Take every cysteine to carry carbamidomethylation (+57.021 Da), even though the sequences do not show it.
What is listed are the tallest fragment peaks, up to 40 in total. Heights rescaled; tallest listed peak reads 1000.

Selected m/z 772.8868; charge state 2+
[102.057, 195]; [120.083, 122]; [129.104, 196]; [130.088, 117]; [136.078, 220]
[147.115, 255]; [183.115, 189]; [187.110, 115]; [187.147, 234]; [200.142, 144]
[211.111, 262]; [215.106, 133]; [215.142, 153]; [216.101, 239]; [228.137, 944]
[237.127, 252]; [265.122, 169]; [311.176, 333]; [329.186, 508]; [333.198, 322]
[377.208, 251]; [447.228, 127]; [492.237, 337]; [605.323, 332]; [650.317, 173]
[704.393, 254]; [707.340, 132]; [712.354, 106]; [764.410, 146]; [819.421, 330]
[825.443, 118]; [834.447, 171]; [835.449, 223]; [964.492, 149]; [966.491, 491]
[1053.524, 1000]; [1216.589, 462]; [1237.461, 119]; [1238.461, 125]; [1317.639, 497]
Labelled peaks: 147.115 is y1+ +K, 377.208 is y3+ +TE, 492.237 is y4+ +D, 605.323 is y5+ +L, 704.393 is y6+ +V, 819.421 is y7+ +D, 966.491 is y8+ +F, 1216.589 is y10+ +YS, 1317.639 is y11+ +T, 228.137 is b2+ +IN, 329.186 is b3+ +T, 129.104 is y1-H2O+, 130.088 is y1-NH3+, 650.317 is y11-H2O++, 707.340 is y12-H2O++, 211.111 is b2-NH3+, 311.176 is b3-H2O+, 200.142 is a2+, 187.110 is internal-DV-CO, 215.106 is internal-DV, 216.101 is internal-NT, 237.127 is internal-TY-CO, 265.122 is internal-TY, 102.057 is imm. E, 120.083 is imm. F, 136.078 is imm. Y
Peptide: INTYSFDVLDTEK [firm]
PTMs: none; Chemical formula: C69H105N15O25; Theoretical neutral mass: 1543.7406 Da; Backbone bonds with an ion: 9 of 12; Precursor neutral mass: 1543.759 Da

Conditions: Digested with trypsin. The measurements used Q Exactive HF-X as the mass spectrometer and HCD for fragmentation.